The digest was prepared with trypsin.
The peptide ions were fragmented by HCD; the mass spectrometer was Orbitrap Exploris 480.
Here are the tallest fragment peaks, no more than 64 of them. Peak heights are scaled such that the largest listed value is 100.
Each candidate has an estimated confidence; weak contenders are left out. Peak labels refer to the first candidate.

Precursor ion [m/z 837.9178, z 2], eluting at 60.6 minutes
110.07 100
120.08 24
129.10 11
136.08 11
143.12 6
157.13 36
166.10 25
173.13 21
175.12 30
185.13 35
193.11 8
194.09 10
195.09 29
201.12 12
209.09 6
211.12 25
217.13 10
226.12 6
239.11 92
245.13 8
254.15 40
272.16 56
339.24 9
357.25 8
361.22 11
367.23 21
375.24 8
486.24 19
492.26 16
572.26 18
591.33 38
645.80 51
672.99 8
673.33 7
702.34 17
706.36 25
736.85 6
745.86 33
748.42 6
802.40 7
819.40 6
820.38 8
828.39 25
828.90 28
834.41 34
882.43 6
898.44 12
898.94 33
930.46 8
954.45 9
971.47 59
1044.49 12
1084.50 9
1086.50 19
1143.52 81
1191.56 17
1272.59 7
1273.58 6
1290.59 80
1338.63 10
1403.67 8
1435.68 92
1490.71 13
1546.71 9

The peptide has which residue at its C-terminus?
Arginine, R.

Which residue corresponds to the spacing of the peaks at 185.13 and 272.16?
Measured gap 87.03 versus residue mass 87.03: a match to serine (S).

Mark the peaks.
Imm-H	110.07
Imm-F	120.08
a2	157.13
internal LS-CO	173.13
y1	175.12
b2	185.13
internal LS	201.12
b3-H2O	254.15
b3	272.16
y3	361.22
b4-H2O	367.23
y8++	486.24
y4	492.26
y10++	572.26
y5	591.33
y11++	645.80
y12++	702.34
y6	706.36
y13-H2O++	736.85
y13++	745.86
y14++	802.40
y7	834.41
y8-NH3	954.45
y8	971.47
b10	1084.50
y9	1086.50
y10	1143.52
y11	1290.59
y12	1403.67
y13	1490.71

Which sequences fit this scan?
ALSIFGDHQDVMSVR, probability 0.99

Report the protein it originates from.
Pyruvate:ferredoxin oxidoreductase (nifJ, A0A857DFJ8), residues 119 to 133.

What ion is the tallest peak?
m/z 110.07 is due to Imm-H, that is, the immonium ion of histidine.